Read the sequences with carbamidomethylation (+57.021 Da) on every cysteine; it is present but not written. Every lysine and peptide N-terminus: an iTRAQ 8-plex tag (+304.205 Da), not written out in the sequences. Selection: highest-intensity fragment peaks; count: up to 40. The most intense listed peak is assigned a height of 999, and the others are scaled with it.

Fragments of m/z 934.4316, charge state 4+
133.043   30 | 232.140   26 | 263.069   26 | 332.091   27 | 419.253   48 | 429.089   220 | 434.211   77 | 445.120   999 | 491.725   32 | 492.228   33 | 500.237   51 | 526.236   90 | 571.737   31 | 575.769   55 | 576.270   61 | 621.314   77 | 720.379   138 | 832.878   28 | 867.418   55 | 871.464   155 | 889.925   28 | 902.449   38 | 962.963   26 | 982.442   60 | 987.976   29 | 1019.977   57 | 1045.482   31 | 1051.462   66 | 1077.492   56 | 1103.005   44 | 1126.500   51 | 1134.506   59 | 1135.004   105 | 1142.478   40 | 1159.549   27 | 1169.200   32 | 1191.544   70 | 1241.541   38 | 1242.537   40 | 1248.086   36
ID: NSDVM[Oxidation]DCVILDDGGFLLM[Oxidation]ANHDDYTNQIGR [90%]
Modified residues: oxidation on M5 and oxidation on M18
Chemical formula: C149[13C]7H244N43[15N]O56S3
Monoisotopic mass: 3733.6965 Da
Cleavages seen: 9 of 29
Neutral mass: 3733.697 Da
Peak labels: 133.04 imm. C(cam), 232.14 y2, 419.25 b1, 621.31 b3, 720.38 b4, 867.42 b5, 982.44 b6, 1134.51 y20^2+, 1135.00 y20^2+ iso1, 1142.48 b7, 1241.54 b8, 1242.54 b8 iso1

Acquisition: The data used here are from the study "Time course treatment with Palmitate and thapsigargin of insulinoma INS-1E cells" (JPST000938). Organism: Rattus rattus. Conditions of this sample: material: INS-1E insulinoma cells; strain: INS-1E. The peptides result from digestion with trypsin. The mass spectrometer used was LTQ Orbitrap Velos, with HCD as the fragmentation method.